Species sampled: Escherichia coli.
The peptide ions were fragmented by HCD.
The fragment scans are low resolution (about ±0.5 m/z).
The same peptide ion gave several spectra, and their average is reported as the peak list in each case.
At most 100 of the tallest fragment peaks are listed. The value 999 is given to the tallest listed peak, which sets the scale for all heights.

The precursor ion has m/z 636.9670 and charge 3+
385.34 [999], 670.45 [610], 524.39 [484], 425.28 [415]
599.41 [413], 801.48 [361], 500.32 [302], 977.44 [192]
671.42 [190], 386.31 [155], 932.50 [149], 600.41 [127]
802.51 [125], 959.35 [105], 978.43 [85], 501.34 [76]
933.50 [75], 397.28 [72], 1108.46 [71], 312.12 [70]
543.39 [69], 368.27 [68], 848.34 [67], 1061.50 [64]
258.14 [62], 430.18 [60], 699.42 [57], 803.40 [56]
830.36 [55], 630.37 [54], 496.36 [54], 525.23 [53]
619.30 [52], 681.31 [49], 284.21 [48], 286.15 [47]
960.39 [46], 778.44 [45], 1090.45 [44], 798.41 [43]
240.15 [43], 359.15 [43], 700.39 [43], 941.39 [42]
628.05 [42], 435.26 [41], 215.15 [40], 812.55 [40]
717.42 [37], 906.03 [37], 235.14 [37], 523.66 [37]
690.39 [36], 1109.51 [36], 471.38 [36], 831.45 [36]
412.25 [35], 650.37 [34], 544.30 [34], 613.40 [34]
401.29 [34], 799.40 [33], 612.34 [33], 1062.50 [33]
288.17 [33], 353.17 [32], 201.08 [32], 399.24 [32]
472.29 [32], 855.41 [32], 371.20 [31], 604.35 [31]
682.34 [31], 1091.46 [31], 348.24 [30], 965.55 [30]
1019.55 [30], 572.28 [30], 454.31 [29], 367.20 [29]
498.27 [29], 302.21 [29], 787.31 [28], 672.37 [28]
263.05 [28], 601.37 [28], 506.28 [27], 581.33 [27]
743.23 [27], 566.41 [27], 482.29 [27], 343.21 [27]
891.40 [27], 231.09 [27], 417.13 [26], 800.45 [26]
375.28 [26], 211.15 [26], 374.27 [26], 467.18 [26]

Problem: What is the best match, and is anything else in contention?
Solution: ATEQLSSMEMMAVDPLR - 0.99

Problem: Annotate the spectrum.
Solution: 284.21: b3-18, 288.17: y2, 302.21: b3, 385.34: y3, 386.31: y3 M+1, 412.25: b4-18, 430.18: b4, 482.29: y4-18, 500.32: y4, 501.34: y4 M+1, 543.39: b5, 581.33: y5-18, 599.41: y5, 600.41: y5 M+1, 612.34: b6-18, 630.37: b6, 670.45: y6, 671.42: y6 M+1, 699.42: b7-18, 717.42: b7, 801.48: y7, 802.51: y7 M+1, 848.34: b8, 932.50: y8, 933.50: y8 M+1, 959.35: b9-18, 977.44: b9, 978.43: b9 M+1, 1061.50: y9, 1062.50: y9 M+1, 1108.46: b10, 1109.51: b10 M+1

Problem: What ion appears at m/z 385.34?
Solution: The annotation at m/z 385.34 is y3, which stands for the last 3 residues (PLR), charge 1+.

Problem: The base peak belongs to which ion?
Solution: The peak at m/z 385.34 comes from y3, that is, the last 3 residues (PLR), charge 1+.

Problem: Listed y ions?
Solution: y2, y3, y4, y5, y6, y7, y8 and y9.